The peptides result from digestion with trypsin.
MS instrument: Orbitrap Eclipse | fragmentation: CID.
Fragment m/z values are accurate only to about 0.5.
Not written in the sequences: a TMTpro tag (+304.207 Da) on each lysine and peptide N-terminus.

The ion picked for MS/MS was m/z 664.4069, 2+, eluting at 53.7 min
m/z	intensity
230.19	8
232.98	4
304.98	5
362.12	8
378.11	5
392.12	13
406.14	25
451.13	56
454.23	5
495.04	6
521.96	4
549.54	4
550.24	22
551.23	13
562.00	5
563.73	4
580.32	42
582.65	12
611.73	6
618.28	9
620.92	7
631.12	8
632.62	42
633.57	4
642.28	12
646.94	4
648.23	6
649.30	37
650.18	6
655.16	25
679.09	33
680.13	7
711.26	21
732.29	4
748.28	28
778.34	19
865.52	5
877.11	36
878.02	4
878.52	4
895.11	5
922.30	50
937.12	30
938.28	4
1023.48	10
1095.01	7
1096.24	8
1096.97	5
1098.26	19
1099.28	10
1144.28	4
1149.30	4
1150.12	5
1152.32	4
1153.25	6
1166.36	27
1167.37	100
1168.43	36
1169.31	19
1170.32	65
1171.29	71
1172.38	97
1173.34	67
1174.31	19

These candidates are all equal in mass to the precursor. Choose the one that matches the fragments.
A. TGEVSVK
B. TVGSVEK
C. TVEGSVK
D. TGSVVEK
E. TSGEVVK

D - TGSVVEK. The b and y ion matches total 7 for A, 9 for B, 6 for C, 11 for D and 8 for E.

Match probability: 99%
Peak assignments: a1 378.11, b1 406.14, y1 451.13, b3 550.24, y2 580.32, b4-H2O 631.12, b4 649.30, b4 isotope 650.18, parent-H2O++ 655.16, y3 679.09, y3 isotope 680.13, b5 748.28, y4 778.34, y5 865.52, b6 877.11, b6 isotope 878.02, y6 922.30